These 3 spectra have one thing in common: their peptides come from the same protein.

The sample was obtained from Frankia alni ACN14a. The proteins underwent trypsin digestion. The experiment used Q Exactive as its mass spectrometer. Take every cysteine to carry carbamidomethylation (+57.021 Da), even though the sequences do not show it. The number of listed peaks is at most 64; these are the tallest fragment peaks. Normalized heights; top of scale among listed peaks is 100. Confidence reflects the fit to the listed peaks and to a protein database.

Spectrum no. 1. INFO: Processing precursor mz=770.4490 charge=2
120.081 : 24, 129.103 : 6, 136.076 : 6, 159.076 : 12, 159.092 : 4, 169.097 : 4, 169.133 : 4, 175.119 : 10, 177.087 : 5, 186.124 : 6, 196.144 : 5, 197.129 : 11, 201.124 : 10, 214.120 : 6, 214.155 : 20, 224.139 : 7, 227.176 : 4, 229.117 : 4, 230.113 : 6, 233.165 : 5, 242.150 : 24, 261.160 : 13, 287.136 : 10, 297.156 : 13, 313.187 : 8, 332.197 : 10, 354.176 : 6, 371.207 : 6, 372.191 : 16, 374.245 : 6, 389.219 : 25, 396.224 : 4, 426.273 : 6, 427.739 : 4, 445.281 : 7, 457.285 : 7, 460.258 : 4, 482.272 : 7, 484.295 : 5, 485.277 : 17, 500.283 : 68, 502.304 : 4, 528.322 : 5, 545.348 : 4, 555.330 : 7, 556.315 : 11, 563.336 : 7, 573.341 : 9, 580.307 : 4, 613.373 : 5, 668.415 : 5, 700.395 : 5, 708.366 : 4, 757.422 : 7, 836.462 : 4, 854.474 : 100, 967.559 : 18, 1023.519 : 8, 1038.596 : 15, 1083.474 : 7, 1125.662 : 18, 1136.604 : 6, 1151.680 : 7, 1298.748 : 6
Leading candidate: QLFLALPGSLPGAGAK
Confidence: secure, 99%
Peak assignments: 120.081 immonium F; 129.103 y1-H2O; 201.124 y2-NH3; 214.155 a2; 224.139 b2-H2O; 233.165 int. LF-CO; 242.150 b2; 261.160 int. LF; 332.197 int. FLA; 354.176 int. PGAGA; 371.207 b3-H2O; 372.191 b3-NH3; 374.245 int. LFL; 389.219 b3; 427.739 y10^2; 445.281 int. LFLA; 484.295 b4-H2O; 485.277 b4-NH3; 500.283 y6; 502.304 b4; 545.348 a5; 555.330 b5-H2O; 556.315 b5-NH3; 573.341 b5; 613.373 y7; 668.415 b6-H2O; 700.395 y8; 757.422 y9; 836.462 y10-H2O; 854.474 y10; 967.559 y11; 1038.596 y12; 1151.680 y13; 1298.748 y14

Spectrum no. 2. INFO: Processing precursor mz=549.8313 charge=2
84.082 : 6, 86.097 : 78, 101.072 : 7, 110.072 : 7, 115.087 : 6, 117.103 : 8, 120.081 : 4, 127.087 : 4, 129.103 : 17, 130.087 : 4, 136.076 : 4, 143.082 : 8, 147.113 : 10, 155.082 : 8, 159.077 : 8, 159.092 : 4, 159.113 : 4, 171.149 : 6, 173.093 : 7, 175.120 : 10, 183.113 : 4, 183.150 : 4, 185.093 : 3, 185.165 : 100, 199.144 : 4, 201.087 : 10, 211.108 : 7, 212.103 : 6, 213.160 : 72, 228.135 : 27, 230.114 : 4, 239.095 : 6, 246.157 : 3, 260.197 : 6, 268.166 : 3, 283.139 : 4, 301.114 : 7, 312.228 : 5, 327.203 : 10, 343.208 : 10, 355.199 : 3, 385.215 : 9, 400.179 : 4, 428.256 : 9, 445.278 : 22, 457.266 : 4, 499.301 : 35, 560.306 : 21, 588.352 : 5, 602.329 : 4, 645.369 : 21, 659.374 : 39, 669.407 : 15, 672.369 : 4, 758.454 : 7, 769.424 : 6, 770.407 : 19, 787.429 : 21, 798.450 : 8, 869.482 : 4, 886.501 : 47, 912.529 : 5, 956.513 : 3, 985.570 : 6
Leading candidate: IVVQVDGQLK
Confidence: secure, 99%
Peak assignments: 84.082 immonium K-NH3; 86.097 immonium L/I; 101.072 immonium Q; 129.103 y1-H2O; 130.087 y1-NH3; 147.113 y1; 171.149 int. VV-CO; 185.165 a2; 199.144 int. VV; 213.160 b2; 228.135 int. VQ; 260.197 y2; 301.114 int. DGQ; 312.228 b3; 327.203 int. VVQ; 385.215 y7-H2O^2; 445.278 y4; 560.306 y5; 659.374 y6; 769.424 y7-H2O; 770.407 y7-NH3; 787.429 y7; 869.482 y8-NH3; 886.501 y8; 985.570 y9

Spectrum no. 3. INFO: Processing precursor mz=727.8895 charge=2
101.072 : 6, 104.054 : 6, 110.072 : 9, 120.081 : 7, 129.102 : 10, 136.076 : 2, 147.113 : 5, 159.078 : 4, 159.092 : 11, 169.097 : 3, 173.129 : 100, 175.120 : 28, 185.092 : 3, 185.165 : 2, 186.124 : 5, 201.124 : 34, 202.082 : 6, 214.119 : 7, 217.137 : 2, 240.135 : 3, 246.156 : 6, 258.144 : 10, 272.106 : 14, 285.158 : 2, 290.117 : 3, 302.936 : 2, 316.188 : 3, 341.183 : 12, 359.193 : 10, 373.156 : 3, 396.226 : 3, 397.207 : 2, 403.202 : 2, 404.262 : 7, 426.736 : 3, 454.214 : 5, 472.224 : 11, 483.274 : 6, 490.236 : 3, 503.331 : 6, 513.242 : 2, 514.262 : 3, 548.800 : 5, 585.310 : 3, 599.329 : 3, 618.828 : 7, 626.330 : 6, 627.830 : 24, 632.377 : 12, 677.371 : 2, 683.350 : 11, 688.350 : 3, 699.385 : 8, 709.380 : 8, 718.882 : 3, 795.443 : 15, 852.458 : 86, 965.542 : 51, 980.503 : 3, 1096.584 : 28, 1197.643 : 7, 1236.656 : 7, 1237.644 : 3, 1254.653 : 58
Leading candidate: TVGTMLGYEVTKR
Confidence: secure, 99%
Peak assignments: 104.054 immonium M; 136.076 immonium Y; 159.078 int. GT; 173.129 a2; 175.120 y1; 201.124 b2; 240.135 b3-H2O; 258.144 b3; 272.106 int. GTM-H2O; 290.117 int. GTM; 341.183 b4-H2O; 359.193 b4; 403.202 int. GTML; 404.262 y3; 426.736 y7^2; 472.224 b5-H2O; 483.274 y8^2; 490.236 b5; 503.331 y4; 548.800 y9^2; 585.310 b6-H2O; 599.329 y10^2; 618.828 y11-H2O^2; 627.830 y11^2; 632.377 y5; 677.371 y12^2; 718.882 parent-H2O^2; 795.443 y6; 852.458 y7; 965.542 y8; 1096.584 y9; 1197.643 y10; 1236.656 y11-H2O; 1237.644 y11-NH3; 1254.653 y11

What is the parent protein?
Glutamate synthase, large subunit (gltB, Q0RFY3).